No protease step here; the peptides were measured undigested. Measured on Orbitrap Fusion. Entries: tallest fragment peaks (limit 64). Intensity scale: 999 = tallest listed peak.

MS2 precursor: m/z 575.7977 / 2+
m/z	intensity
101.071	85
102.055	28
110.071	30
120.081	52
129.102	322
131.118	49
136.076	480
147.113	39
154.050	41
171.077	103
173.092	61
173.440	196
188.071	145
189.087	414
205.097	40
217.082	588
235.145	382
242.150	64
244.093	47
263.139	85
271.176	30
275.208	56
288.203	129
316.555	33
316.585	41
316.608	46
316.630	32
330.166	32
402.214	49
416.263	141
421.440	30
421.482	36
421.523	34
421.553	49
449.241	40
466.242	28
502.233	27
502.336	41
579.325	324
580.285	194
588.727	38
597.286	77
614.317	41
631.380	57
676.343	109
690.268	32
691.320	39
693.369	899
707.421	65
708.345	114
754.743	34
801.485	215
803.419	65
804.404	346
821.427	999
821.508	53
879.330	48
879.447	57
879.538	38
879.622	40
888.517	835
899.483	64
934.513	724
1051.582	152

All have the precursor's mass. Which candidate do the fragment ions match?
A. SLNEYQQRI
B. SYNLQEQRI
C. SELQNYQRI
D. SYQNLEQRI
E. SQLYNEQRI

Option: C; peptide: SELQNYQRI.

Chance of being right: 99%
Fragment annotation: 101.071 imm. Q, 102.055 imm. E, 136.076 imm. Y, 189.087 a2, 217.082 b2, 242.150 internal LQ, 271.176 y2-NH3, 288.203 y2, 330.166 b3, 416.263 y3, 579.325 y4, 676.343 y5-NH3, 693.369 y5, 804.404 y6-NH3, 821.427 y6, 934.513 y7